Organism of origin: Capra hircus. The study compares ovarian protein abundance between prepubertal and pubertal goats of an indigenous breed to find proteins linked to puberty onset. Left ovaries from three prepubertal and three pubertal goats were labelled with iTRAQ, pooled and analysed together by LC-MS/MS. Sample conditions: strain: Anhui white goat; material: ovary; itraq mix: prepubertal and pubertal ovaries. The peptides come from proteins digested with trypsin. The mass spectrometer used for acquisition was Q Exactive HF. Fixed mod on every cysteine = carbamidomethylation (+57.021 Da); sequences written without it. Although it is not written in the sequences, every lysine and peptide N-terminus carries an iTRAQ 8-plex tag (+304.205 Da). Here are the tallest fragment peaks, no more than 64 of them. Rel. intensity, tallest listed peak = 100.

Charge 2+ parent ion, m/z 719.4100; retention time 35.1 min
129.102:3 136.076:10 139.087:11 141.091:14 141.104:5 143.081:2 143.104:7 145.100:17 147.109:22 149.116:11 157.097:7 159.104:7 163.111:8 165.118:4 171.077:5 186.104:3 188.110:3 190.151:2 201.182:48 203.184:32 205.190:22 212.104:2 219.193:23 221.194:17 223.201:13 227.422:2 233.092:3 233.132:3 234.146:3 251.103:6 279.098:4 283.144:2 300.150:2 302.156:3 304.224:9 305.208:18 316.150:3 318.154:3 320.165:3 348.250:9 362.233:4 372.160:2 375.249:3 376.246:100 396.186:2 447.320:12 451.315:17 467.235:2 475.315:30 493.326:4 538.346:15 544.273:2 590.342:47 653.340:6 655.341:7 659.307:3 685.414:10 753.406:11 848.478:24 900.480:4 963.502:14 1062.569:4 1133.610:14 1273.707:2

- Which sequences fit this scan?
  AVN(+0.98)YFSK (confidence 99%)

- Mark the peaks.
  376.246 b1
590.342 b3
475.315 b2
848.478 y4
305.208 cleaved tag
451.315 y1
538.346 y2
963.502 y5
447.320 a2
753.406 b4
685.414 y3
136.076 Imm-Y
348.250 a1
251.103 internal N(+0.98)Y-CO
1062.569 y6
279.098 internal N(+0.98)Y

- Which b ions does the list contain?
  b1, b2, b3 and b4.

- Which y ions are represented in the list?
  y1, y2, y3, y4, y5 and y6.

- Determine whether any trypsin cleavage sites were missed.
  None.

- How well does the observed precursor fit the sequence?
  m/z (calc) = 719.4135; error = -4.9 ppm.